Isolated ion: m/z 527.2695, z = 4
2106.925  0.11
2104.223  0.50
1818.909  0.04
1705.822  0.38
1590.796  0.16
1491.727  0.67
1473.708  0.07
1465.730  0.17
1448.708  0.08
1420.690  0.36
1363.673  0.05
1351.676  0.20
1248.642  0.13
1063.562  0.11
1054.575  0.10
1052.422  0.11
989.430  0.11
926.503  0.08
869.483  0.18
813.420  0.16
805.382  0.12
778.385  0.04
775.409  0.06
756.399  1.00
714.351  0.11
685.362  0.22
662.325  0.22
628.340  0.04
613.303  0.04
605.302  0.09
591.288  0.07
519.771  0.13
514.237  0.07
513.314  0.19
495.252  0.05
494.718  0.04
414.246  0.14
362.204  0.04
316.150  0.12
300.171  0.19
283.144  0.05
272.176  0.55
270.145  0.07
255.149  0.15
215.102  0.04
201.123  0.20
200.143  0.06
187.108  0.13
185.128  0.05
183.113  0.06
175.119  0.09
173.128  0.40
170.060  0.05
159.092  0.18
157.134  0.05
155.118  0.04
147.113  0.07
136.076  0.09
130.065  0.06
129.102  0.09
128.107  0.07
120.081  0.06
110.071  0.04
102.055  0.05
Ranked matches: {"VTSLDVAGDGQHIVTVSHDR": "99%"}
Mods: none; Molecular formula: C88H144N28O32; Theoretical neutral mass: 2105.0501 Da; Precursor error: -0.6 ppm; Bond coverage: 15 of 19; Measured neutral mass: 2105.049 Da; Order taken from the database: V1-T2, G10-Q11, S17-D19
Ion assignments:
imm(H): 110.071
a2: 173.128
y1: 175.119
b2-H2O: 183.113
b2: 201.123
b3-H2O: 270.145
internal SLD: 316.150
y4: 514.237
y5: 613.303
y6: 714.351
y7: 813.420
y8: 926.503
y9: 1063.562
y11: 1248.642
y12: 1363.673
y13: 1420.690
y14-H2O: 1473.708
y14: 1491.727
y15: 1590.796
y16: 1705.822
y17: 1818.909

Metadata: The sample originates from Nicotiana benthamiana. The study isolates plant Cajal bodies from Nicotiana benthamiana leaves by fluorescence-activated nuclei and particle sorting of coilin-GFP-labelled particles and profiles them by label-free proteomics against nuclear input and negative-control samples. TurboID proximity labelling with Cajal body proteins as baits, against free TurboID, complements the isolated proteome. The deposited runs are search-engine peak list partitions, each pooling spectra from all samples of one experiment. Conditions of this sample: material: leaf nuclear fractions and isolated Cajal bodies; extract: fluorescence-activated sorted nuclei and particles, crosslink reversed; method: label-free, Orbitrap Exploris 480, top20 HCD; pooled peak list. enzyme=trypsin. Fragment m/z values are singly charged equivalents where a charge could be assigned, and as recorded otherwise.